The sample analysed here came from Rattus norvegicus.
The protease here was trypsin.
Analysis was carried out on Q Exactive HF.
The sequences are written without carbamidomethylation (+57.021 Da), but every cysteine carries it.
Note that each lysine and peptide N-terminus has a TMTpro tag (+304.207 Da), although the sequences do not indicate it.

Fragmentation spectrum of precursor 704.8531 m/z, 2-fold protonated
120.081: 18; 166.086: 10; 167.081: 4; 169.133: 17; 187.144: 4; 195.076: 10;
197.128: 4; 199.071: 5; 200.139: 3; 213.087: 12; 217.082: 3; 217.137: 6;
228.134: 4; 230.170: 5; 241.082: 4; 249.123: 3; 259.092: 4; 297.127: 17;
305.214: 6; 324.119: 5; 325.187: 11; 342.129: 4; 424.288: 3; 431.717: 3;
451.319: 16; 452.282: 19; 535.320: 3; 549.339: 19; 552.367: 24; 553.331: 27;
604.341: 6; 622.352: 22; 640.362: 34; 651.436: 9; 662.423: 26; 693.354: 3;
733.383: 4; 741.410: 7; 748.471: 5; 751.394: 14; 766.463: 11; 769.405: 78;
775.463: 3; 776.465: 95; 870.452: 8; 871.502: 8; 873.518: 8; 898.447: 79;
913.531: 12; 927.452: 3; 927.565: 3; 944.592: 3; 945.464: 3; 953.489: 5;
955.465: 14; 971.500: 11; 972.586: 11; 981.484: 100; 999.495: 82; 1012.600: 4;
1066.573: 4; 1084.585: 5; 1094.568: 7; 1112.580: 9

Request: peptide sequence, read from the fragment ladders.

The precursor appears at m/z 704.8531 with charge 2+; its neutral mass is 1407.692 Da.

Stepping through the b ions from the N-terminus, beginning from a proton (1.007):
b1 452.282: +451.275 = F with the terminal +304.21
b2 553.331: +101.049 = T
b3 640.362: +87.031 = S
b4 769.405: +129.043 = E
b5 898.447: +129.042 = E
b6 999.495: +101.048 = T
b7 1112.580: +113.085 = L/I
From the last b ion to the whole peptide (MH+ - H2O): 278.11 = a gap (could be D + Y, or F + M, in either order)

So far the sequence reads FTSEETL[278.11], with masses in place of the unread parts. Each L may be isoleucine.

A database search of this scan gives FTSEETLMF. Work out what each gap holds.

MF accounts for the 278.11 gap (calc. 278.109).
Peptide mass: 1407.692 Da (calculated).

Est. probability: 99%
Peaks accounted for: 120.08 (immonium F), 166.09 (y1), 199.07 (int. SE-18), 217.08 (int. SE), 241.08 (int. EE-18), 259.09 (int. EE), 297.13 (y2), 305.21 (tag ion), 424.29 (a1), 452.28 (b1), 535.32 (b2-18), 553.33 (b2), 622.35 (b3-18), 640.36 (b3), 741.41 (a4), 751.39 (b4-18), 769.41 (b4), 870.45 (a5), 898.45 (b5), 971.50 (a6), 981.48 (b6-18), 999.50 (b6), 1084.59 (a7), 1094.57 (b7-18), 1112.58 (b7)